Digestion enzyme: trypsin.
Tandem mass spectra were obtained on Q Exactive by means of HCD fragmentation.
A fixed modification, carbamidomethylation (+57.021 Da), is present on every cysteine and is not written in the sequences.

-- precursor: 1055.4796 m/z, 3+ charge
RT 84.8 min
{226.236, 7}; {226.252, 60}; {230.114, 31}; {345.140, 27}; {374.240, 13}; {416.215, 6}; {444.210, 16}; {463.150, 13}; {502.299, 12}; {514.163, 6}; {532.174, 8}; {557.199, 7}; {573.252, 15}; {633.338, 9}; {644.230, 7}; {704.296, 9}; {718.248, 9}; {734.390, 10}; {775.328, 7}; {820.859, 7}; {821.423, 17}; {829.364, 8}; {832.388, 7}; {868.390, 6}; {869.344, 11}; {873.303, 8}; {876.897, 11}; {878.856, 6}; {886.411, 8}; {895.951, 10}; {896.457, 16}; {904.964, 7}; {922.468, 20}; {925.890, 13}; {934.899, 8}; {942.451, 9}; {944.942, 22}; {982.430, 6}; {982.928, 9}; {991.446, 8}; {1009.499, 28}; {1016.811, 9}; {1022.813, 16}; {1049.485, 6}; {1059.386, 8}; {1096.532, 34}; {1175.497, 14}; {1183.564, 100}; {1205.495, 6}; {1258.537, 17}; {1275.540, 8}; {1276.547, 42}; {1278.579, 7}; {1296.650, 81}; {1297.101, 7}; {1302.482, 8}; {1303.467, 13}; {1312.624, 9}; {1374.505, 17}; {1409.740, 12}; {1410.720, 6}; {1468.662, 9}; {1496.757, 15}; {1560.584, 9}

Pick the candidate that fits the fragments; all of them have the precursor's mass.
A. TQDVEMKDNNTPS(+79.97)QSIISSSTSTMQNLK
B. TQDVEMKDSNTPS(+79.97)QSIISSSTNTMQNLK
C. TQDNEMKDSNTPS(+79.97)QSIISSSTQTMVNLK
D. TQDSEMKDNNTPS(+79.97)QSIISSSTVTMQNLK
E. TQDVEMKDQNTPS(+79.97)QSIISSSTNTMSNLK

Option A, TQDVEMKDNNTPS(+79.97)QSIISSSTSTMQNLK.

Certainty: 95%
Competing matches: TQDVEMKDNNTPSQS(+79.97)IISSSTSTMQNLK, probability 5%
Fragment assignments (top candidate): 230.114 b2; 345.140 b3; 374.240 y3; 416.215 a4; 444.210 b4; 502.299 y4; 573.252 b5; 633.338 y5; 704.296 b6; 734.390 y6; 821.423 y7; 829.364 b15-H3PO4(2+); 832.388 b7; 869.344 b15-H2O(2+); 895.951 y17-H3PO4(2+); 896.457 y17-H3PO4(2+) M+1; 922.468 y8; 925.890 b16-H2O(2+); 934.899 b16(2+); 942.451 b17-H3PO4(2+); 944.942 y17(2+); 982.430 b17-H2O(2+); 982.928 b17-NH3(2+); 991.446 b17(2+); 1009.499 y9; 1022.813 p-H3PO4(3+); 1049.485 p-H2O(3+); 1096.532 y10; 1175.497 b10; 1183.564 y11; 1258.537 b11-H2O; 1276.547 b11; 1296.650 y12; 1409.740 y13; 1496.757 y14